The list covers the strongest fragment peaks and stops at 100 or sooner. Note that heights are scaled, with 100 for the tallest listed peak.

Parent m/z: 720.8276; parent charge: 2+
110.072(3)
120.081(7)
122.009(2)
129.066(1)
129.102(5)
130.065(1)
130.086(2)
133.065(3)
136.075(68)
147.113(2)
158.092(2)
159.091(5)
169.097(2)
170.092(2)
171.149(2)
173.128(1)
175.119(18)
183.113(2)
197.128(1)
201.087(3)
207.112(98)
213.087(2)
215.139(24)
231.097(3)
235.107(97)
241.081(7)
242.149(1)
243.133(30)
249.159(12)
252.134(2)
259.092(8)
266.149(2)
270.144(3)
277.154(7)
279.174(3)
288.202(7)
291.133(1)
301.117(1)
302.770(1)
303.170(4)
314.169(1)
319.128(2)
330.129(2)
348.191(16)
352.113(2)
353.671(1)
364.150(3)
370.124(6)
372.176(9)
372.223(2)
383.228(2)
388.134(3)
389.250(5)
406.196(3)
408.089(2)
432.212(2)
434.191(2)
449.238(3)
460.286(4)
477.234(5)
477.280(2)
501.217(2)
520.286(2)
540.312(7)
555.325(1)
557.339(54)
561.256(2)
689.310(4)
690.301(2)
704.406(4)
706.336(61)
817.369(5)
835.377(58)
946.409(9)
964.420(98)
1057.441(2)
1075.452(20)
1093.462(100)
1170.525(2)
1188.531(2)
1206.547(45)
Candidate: AYLEEEC(mmts)PATLR, almost certain
Modifications: methylthio (MMTS) blocking on C7
Formula: C61H97N15O21S2
Share of listed intensity explained: 91%
Backbone bonds with an ion: 10 of 11
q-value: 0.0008
Source protein: Zinc-alpha-2-glycoprotein (AZGP1, P25311)
Organism: Homo sapiens
Order not shown by the fragments: A1-Y2
Peak identities: y9 1093.46; y8 964.42; a2 207.11; b2 235.11; imm(Y) 136.08; y6 706.34; y7 835.38; y5 557.34; y10 1206.55; int(LE) 243.13; int(TL) 215.14; y9-18 1075.45; y1 175.12; b3 348.19; int(YL-28) 249.16; y8-18 946.41; int(LEE) 372.18; int(EE) 259.09; int(EE-18) 241.08; y2 288.20; int(YL) 277.15; y5-17 540.31; int(EEE-18) 370.12; y3 389.25; b4 477.23; y7-18 817.37; y4 460.29; y6-17 689.31; int(YLE) 406.20; int(EE-28) 231.10; int(EEE) 388.13; a4 449.24; int(PAT) 270.14; int(PAT-18) 252.13; int(LEEE) 501.22; y1-17 158.09; y3-17 372.22; y10-18 1188.53; int(EEC(mmts)) 408.09; int(PATL) 383.23; int(PA) 169.10; int(TL-18) 197.13; y6^2 353.67

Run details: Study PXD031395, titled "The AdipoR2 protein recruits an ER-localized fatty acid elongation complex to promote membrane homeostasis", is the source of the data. Organisms in this study: Caenorhabditis elegans and Homo sapiens. Sample details: strain: HEK293; material: cells; extract: anti-HA immunoprecipitate; method: Q Exactive HF, HCD. Protein cleavage by trypsin. MS/MS fragmentation: HCD.